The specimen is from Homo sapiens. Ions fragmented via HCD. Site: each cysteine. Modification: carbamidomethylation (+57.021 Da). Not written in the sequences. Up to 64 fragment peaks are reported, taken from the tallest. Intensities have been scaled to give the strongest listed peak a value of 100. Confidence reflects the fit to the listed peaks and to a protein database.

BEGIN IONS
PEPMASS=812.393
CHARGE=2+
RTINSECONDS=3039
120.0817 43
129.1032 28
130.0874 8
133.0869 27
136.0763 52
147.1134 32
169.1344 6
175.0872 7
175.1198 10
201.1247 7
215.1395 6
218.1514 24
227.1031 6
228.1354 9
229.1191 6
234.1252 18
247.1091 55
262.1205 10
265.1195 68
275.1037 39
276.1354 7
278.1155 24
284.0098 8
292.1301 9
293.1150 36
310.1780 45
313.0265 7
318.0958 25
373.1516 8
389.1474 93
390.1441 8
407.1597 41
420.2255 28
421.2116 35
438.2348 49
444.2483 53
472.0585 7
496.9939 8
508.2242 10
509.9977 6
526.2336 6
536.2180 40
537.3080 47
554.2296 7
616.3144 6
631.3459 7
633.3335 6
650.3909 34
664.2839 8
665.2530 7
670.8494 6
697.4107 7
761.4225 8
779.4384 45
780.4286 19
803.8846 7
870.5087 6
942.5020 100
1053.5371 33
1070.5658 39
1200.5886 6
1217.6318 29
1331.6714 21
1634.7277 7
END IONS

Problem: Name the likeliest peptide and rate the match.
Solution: EYNFQYELVQYK
Estimated probability: 0.99

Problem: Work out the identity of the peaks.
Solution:
ion	m/z
immonium F	120.0817
y1-H2O	129.1032
y1-NH3	130.0874
immonium Y	136.0763
y1	147.1134
internal VQ	228.1354
internal NF-CO	234.1252
internal NF	262.1205
a2	265.1195
b2-H2O	275.1037
internal FQ	276.1354
internal YN	278.1155
internal QY	292.1301
b2	293.1150
y2	310.1780
b3-H2O	389.1474
b3	407.1597
y3-H2O	420.2255
y3-NH3	421.2116
y3	438.2348
a4	526.2336
b4-H2O	536.2180
y4	537.3080
b4	554.2296
y5	650.3909
b5-H2O	664.2839
b5-NH3	665.2530
y6-H2O	761.4225
y6	779.4384
parent-NH3++	803.8846
y7	942.5020
y8-NH3	1053.5371
y8	1070.5658
y9-NH3	1200.5886
y9	1217.6318
y10	1331.6714

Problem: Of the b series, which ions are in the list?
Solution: b2, b3 and b4.